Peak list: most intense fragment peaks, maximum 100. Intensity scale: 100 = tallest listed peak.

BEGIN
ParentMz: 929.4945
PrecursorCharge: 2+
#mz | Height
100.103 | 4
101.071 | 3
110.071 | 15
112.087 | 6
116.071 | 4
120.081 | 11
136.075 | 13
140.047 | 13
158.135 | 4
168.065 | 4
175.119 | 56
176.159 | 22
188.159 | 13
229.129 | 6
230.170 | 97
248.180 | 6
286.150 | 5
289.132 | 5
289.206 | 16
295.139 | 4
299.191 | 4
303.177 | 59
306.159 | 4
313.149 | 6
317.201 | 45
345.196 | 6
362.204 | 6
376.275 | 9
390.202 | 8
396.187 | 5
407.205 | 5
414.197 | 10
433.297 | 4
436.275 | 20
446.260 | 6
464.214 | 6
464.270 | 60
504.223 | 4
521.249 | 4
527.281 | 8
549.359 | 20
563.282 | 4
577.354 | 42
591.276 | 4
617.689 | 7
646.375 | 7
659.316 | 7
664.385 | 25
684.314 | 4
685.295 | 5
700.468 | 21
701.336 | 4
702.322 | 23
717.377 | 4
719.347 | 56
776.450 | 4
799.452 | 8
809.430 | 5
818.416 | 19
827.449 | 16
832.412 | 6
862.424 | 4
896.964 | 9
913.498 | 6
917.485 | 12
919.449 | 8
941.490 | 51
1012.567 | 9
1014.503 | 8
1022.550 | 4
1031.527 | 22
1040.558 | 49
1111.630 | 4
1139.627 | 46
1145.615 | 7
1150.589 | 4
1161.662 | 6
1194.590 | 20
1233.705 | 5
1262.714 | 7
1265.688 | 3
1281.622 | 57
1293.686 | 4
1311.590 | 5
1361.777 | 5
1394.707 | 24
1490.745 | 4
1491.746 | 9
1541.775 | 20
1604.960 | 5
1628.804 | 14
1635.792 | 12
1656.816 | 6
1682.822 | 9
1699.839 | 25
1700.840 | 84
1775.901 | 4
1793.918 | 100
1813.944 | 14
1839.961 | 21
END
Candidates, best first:
1. [+229.1629]-SFISYNVVPTNTMR	secure
Calculated mass: 1856.9658 Da
Precursor error: +4.7 ppm
Share of listed intensity explained: 59%
Cleavages seen: 12 of 13
Protein: Sorting nexin (NEMVEDRAFT_v1g176880, A7REN9)
Residues: 207-220
Neutral mass: 1856.974 Da
Fragment assignments: 112.087 Imm-R-17, 120.081 Imm-F, 136.075 Imm-Y, 175.119 y1, 230.170 whole tag, 289.132 y2-17, 289.206 a1, 295.139 int PTN-18, 306.159 y2, 313.149 int PTN, 317.201 b1, 407.205 y3, 414.197 int PTNT, 436.275 a2, 446.260 b2-18, 464.214 int SYNV, 464.270 b2, 504.223 y4-17, 521.249 y4, 549.359 a3, 577.354 b3, 646.375 b4-18, 664.385 b4, 701.336 y6-18, 702.322 y6-17, 719.347 y6, 799.452 a5, 809.430 b5-18, 818.416 y7, 827.449 b5, 913.498 a6, 917.485 y8, 941.490 b6, 1012.567 a7, 1014.503 y9-17, 1022.550 b7-18, 1031.527 y9, 1040.558 b7, 1111.630 a8, 1139.627 b8, 1194.590 y10, 1281.622 y11, 1394.707 y12, 1541.775 y13

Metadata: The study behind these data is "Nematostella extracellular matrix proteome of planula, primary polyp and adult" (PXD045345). This one is from Nematostella vectensis. Conditions of this sample: material: decellularized mesoglea (extracellular matrix). Digested with trypsin. The data come from Q Exactive.